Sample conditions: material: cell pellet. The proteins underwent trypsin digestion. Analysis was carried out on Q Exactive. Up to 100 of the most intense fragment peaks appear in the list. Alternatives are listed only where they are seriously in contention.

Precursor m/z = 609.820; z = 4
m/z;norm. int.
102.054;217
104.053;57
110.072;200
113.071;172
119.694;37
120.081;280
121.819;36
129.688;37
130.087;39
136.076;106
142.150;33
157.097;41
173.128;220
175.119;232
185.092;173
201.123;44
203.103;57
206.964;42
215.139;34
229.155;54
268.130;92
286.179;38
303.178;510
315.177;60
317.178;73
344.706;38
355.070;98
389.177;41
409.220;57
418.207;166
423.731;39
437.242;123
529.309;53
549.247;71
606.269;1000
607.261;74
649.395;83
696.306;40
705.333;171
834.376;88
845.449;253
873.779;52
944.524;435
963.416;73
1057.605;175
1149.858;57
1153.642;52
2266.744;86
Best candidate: SLAHPPLEVLITTTEEVGMDGAR [0.99]
Modified residues: none; Calculated monoisotopic mass: 2435.2366 Da; Share of listed intensity explained: 73%; Cleavages seen: 13 of 22; Source protein: Cytosol non-specific dipeptidase (HMPREF9195_00954, A0AA87TF44); Protein positions: 130-152; Order not fixed by the main ion series: S1-L2, A3-H4, P5-E8, I11-T14, G21-A22
Ions assigned:
mz,ion
175.119,y1
303.178,y3
418.207,y4
549.247,y5
606.269,y6
705.333,y7
834.376,y8
963.416,y9
201.123,b2
409.220,b4
845.449,b8
944.524,b9
1057.605,b10
529.309,b10++
173.128,a2
157.097,internal VG
185.092,internal TT-H2O
203.103,internal TT
215.139,internal IT
437.242,internal PPLE
649.395,internal PPLEVL
102.054,imm E
104.053,imm M
110.072,imm H